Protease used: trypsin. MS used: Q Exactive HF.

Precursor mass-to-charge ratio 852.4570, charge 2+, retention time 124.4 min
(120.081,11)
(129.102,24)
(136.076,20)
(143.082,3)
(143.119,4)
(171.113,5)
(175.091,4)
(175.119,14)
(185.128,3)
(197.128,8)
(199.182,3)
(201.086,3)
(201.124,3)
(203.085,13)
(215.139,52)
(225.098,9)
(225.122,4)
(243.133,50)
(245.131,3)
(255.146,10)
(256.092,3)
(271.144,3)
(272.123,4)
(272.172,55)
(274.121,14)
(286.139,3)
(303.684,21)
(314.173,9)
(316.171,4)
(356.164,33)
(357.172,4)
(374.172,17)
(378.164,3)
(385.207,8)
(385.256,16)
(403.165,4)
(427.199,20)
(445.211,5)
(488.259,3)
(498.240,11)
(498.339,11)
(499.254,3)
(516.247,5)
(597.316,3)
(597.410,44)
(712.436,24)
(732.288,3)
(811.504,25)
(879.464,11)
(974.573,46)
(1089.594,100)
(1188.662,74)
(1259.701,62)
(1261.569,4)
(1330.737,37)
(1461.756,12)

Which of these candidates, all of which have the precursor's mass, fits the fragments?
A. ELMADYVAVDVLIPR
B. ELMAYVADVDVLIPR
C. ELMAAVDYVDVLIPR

Best fit: C
Matched b and y ions per candidate: 13 for A, 13 for B and 16 for C.

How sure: 99%
Fragment ions:
136.076 Imm-Y
143.082 int AA
143.119 int AV-CO
171.113 int AV
175.091 int MA-CO
175.119 y1
203.085 int MA
215.139 a2
225.122 b2-H2O
243.133 b2
245.131 int LM
255.146 y2-NH3
272.172 y2
274.121 int MAA
286.139 int AVD
314.173 int VDV
316.171 int LMA
356.164 b3-H2O
374.172 b3
378.164 int VDY
385.256 y3
427.199 b4-H2O
445.211 b4
498.240 b5-H2O
498.339 y4
516.247 b5
597.410 y5
712.436 y6
811.504 y7
974.573 y8
1089.594 y9
1188.662 y10
1259.701 y11
1330.737 y12